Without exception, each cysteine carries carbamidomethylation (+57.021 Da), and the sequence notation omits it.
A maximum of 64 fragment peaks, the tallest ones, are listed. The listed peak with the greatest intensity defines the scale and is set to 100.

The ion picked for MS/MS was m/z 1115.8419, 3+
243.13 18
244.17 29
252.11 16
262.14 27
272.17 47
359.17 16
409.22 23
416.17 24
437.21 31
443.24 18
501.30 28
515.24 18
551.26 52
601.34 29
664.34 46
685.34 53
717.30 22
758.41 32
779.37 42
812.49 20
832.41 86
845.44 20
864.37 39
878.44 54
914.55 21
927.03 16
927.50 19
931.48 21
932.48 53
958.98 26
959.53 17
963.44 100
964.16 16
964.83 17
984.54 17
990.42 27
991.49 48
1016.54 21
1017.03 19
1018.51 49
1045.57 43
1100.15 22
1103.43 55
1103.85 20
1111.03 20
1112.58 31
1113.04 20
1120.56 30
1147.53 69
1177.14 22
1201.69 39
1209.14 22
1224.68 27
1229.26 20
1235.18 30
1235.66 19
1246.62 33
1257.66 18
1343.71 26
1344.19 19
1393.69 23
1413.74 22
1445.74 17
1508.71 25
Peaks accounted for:
272.17: y2+
443.24: y4+
685.34: y7+
832.41: y8+
931.48: y9+
1018.51: y10+
1246.62: y12+
1393.69: y13+
1508.71: y14+
717.30: b6+
864.37: b7+
963.44: b8+
Best match: ATEMHFFVPGNM[Oxidation]VSCLDFVESVFGNAGNPR (0.90)
Modifications: oxidation on M12
Intensity explained: 26%
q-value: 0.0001
Stretches of unproven order: A1-F6, P9-L16, V19-E20, G24-A26, G27-N28, P29-R30

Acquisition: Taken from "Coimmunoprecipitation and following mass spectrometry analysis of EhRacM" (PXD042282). Organism of origin: Entamoeba histolytica HM-1:IMSS. The proteins were cleaved with trypsin. The spectra were recorded on Orbitrap Fusion Lumos.